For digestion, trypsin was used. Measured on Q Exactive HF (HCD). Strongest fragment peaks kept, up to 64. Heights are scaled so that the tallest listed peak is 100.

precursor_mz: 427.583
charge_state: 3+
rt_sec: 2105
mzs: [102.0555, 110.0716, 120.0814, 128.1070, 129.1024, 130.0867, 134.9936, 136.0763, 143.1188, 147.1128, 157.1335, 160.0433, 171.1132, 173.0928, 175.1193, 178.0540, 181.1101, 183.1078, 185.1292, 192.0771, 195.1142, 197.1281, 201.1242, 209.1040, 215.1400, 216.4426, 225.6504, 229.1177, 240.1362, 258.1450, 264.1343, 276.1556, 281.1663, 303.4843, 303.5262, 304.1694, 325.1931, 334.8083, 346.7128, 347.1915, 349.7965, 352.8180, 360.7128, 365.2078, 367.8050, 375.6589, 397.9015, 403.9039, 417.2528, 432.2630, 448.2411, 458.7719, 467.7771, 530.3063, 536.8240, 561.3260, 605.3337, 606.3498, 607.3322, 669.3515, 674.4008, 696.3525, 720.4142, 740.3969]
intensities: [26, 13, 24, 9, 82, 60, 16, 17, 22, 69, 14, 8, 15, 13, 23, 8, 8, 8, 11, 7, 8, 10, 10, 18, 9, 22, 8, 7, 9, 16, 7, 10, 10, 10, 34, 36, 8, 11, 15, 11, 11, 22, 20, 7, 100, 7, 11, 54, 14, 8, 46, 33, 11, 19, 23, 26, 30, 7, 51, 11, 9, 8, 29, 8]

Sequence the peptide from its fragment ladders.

With m/z 427.583 and charge 3+, the precursor has a neutral mass of 1279.727 Da.

y ions, from the C-terminus, starting at water plus a proton (19.018):
y1 147.1128: +128.0950 = K
y2 276.1556: +129.0428 = E
y3 347.1915: +71.0359 = A
y4 448.2411: +101.0496 = T
y5 561.3260: +113.0849 = L/I
y6 674.4008: +113.0748 = L/I
Last y -> MH+ (whole peptide): 606.33 = an unassigned stretch

With a proton (1.007) as the starting point, the b ladder from the N-terminus reads:
b2 209.1040: +208.0967 = perhaps A + H (order unknown)
b3 365.2078: +156.1038 = R
b5 607.3322: +242.1244 = perhaps E + L/I, or K + N (order unknown)
b6 720.4142: +113.0820 = L/I

Sequence with mass gaps: (208.0967 Da)R(242.1244 Da)LLTAEK. Each L may be isoleucine.

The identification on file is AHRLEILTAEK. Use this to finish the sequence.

Gap 208.0967 -> AH (208.096)
Gap 242.1244 -> LE (242.127)
Whole peptide: calculated 1279.725 Da, measured 1279.727.

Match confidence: firm
Peak labels:
m/z 147.1128: y1
m/z 276.1556: y2
m/z 347.1915: y3
m/z 448.2411: y4
m/z 561.3260: y5
m/z 281.1663: y5++
m/z 674.4008: y6
m/z 458.7719: y8++
m/z 536.8240: y9++
m/z 403.9039: y10+++
m/z 209.1040: b2
m/z 365.2078: b3
m/z 183.1078: b3++
m/z 607.3322: b5
m/z 304.1694: b5++
m/z 720.4142: b6
m/z 360.7128: b6++
m/z 417.2528: b7++
m/z 467.7771: b8++
m/z 129.1024: y1-H2O
m/z 130.0867: y1-NH3
m/z 258.1450: y2-H2O
m/z 181.1101: a2
m/z 173.0928: internal-TA
m/z 197.1281: internal-LT-H2O
m/z 215.1400: internal-LT
m/z 102.0555: Imm-E
m/z 110.0716: Imm-H